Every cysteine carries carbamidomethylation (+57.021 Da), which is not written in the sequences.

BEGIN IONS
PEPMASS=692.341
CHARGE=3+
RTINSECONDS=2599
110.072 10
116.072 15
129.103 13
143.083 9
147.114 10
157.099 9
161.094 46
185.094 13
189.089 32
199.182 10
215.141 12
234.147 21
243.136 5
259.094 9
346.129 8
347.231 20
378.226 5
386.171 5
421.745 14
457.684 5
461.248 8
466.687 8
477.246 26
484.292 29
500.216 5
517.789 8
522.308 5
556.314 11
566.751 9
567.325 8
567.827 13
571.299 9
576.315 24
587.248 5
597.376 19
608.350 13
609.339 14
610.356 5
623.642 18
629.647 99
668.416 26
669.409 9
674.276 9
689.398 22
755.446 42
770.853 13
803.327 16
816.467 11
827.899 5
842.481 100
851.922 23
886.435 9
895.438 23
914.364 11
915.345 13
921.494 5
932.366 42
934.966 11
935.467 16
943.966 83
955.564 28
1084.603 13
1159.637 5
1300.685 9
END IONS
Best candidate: TSPSSNNSSEELSSALHLSK, confident
Mods: none
Monoisotopic mass: 2073.9815 Da
Backbone bonds with an ion: 14 of 19
Protein's organism: Homo sapiens
Interpreted peaks: 110.07 imm H | 129.10 y1-H2O | 147.11 y1 | 157.10 SP-CO internal | 161.09 a2 | 185.09 SP internal | 189.09 b2 | 215.14 EL-CO internal | 234.15 y2 | 243.14 EL internal | 259.09 EE internal | 346.13 SEE internal | 347.23 y3 | 378.23 y7^2 | 386.17 PSSN internal | 421.75 y8^2 | 484.29 y4 | 500.22 PSSNN internal | 587.25 PSSNNS internal | 597.38 y5 | 629.65 y18^3 | 668.42 y6 | 755.45 y7 | 842.48 y8 | 851.92 y16^2 | 886.44 y17-H2O^2 | 895.44 y17^2 | 934.97 y18-H2O^2 | 935.47 y18-H2O^2+i | 943.97 y18^2 | 955.56 y9 | 1084.60 y10 | 1300.69 y12

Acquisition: Species: Homo sapiens. The peptide ions were fragmented by HCD.